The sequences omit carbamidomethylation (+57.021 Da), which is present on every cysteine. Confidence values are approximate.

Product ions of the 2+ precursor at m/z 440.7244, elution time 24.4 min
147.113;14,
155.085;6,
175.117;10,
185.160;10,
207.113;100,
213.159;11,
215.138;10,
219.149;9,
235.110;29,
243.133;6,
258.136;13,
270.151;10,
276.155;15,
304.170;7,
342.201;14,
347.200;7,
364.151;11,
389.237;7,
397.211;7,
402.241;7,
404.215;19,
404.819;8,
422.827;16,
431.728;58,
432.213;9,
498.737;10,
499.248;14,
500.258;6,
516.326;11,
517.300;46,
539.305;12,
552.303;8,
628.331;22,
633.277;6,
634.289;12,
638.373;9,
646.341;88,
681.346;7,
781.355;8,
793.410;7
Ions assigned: 147.113 y1, 276.155 y2, 404.215 y4, 517.300 y5, 646.341 y6, 793.410 y7, 397.211 y7 2+, 235.110 b2, 364.151 b3, 628.331 y6-H2O, 207.113 a2, 432.213 precursor-NH3 2+, 215.138 int(EL-CO), 243.133 int(EL)
Peptide: SFELGAEK (confident, 99%)
Molecular formula: C39H61N9O14
Calculated monoisotopic mass: 879.4338 Da
Precursor mass error: +0.5 ppm
Bond coverage: 6 of 7
Species: Toxoplasma gondii
Neutral mass: 879.434 Da
Order taken from the database: G5-A6

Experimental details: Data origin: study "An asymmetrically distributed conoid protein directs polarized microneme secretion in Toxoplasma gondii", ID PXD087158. This one is from Toxoplasma gondii ME49. Sample details: extract: streptavidin enrichment of biotinylated proteins, in-gel tryptic digest. Cleaved with trypsin.